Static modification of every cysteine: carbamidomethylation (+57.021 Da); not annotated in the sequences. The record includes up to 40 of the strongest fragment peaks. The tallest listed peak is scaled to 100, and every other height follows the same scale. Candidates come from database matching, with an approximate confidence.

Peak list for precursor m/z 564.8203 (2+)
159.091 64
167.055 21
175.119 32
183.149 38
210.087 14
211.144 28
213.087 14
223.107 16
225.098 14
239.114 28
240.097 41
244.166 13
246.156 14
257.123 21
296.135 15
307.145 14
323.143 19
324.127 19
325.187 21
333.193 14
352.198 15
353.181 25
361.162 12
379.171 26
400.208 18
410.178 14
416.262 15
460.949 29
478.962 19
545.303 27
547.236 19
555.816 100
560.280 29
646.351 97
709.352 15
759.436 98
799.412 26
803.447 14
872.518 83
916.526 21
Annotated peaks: y1 = 175.12, b2-18 = 239.11, b2-17 = 240.10, b2 = 257.12, b3-18 = 352.20, b3-17 = 353.18, y3 = 416.26, y4 = 545.30, precursor-18^2 = 555.82, y5 = 646.35, y6 = 759.44, y7 = 872.52
ID: QQILTELQR
Certainty: almost certain
Modified residues: none
Elemental formula: C48H85N15O16
Monoisotopic mass: 1127.6299 Da
Bond coverage: 6 of 8

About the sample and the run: Sample organism: Nicotiana benthamiana. Sample details: material: leaf; treatment: biotin labelling; time: 30 min; extract: streptavidin enrichment of biotinylated proteins. Cleaved with trypsin. Fragment spectra were generated by HCD and measured on Q Exactive.